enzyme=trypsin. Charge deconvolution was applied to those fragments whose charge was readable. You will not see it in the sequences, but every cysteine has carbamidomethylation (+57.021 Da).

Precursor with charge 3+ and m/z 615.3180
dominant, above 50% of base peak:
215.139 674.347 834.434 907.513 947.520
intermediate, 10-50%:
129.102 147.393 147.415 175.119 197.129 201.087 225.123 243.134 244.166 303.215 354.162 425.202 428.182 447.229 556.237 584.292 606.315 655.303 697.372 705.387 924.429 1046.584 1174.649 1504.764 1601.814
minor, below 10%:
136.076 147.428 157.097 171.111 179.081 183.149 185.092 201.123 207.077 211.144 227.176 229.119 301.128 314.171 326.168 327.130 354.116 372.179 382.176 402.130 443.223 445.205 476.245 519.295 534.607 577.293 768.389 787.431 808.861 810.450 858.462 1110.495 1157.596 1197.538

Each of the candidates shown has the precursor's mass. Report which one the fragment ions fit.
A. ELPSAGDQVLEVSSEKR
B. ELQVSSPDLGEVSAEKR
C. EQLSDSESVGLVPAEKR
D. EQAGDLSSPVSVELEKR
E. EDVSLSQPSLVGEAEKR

Answer: A (ELPSAGDQVLEVSSEKR).

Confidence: 0.99
What each peak is:
| m/z | ion |
|---|---|
| 157.097 | internal PS-28 |
| 175.119 | y1 |
| 183.149 | internal LP-28 |
| 185.092 | internal PS |
| 201.123 | internal EV-28 |
| 211.144 | internal LP |
| 215.139 | a2 |
| 225.123 | b2-18 |
| 229.119 | internal EV |
| 243.134 | b2 |
| 303.215 | y2 |
| 428.182 | internal PSAGD |
| 519.295 | y4 |
| 534.607 | y15^3 |
| 556.237 | internal PSAGDQ |
| 606.315 | y5 |
| 705.387 | y6 |
| 834.434 | y7 |
| 947.520 | y8 |
| 1046.584 | y9 |
| 1174.649 | y10 |
| 1504.764 | y14 |
| 1601.814 | y15 |